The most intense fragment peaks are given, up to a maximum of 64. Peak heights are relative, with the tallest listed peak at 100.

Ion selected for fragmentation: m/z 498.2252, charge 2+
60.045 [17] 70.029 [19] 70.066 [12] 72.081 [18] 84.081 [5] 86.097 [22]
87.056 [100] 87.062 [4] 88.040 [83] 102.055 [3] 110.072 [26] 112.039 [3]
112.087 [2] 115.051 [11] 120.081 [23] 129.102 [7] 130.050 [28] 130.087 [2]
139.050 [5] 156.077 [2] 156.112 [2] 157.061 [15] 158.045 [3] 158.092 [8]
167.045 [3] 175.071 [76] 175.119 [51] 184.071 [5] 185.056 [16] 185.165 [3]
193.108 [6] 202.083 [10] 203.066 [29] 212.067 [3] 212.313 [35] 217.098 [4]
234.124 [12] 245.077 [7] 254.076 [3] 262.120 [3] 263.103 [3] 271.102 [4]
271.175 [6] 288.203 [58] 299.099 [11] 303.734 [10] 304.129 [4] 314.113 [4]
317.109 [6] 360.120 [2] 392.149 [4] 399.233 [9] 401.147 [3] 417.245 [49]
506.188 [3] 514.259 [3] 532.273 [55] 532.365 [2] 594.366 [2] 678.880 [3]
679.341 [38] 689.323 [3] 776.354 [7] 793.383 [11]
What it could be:
- DSNFDEIR - 0.99
Matched intensity: 74%; Bond coverage: 6 of 7; From protein: Periplasmic component (PhnD) (R53137_KAKDMLNK_00803, A0ABM9MUD6); Protein positions: 303-310; Species: Fructobacillus tropaeoli; Observed mass: 994.436 Da; Residues whose order the peaks leave open: D1-S2
What each peak is:
60.045 [17](S immonium) 70.029 [19](?) 70.066 [12](?) 72.081 [18](?) 84.081 [5](?) 86.097 [22](L/I immonium)
87.056 [100](N immonium) 87.062 [4](?) 88.040 [83](a1) 102.055 [3](E immonium) 110.072 [26](?) 112.039 [3](?)
112.087 [2](R-NH3 immonium) 115.051 [11](?) 120.081 [23](F immonium) 129.102 [7](?) 130.050 [28](?) 130.087 [2](?)
139.050 [5](?) 156.077 [2](?) 156.112 [2](?) 157.061 [15](?) 158.045 [3](?) 158.092 [8](y1-NH3)
167.045 [3](?) 175.071 [76](a2) 175.119 [51](y1) 184.071 [5](int SN-H2O) 185.056 [16](b2-H2O) 185.165 [3](?)
193.108 [6](?) 202.083 [10](int SN) 203.066 [29](b2) 212.067 [3](?) 212.313 [35](?) 217.098 [4](?)
234.124 [12](int NF-CO) 245.077 [7](int DE) 254.076 [3](?) 262.120 [3](int NF) 263.103 [3](int FD) 271.102 [4](?)
271.175 [6](y2-NH3) 288.203 [58](y2) 299.099 [11](b3-H2O) 303.734 [10](?) 304.129 [4](?) 314.113 [4](?)
317.109 [6](b3) 360.120 [2](?) 392.149 [4](?) 399.233 [9](y3-H2O) 401.147 [3](?) 417.245 [49](y3)
506.188 [3](int NFDE) 514.259 [3](y4-H2O) 532.273 [55](y4) 532.365 [2](?) 594.366 [2](?) 678.880 [3](?)
679.341 [38](y5) 689.323 [3](?) 776.354 [7](y6-NH3) 793.383 [11](y6)

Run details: Biological source: Fructobacillus tropaeoli. Digestion: trypsin. Acquisition details: instrument Q Exactive HF, fragmentation HCD.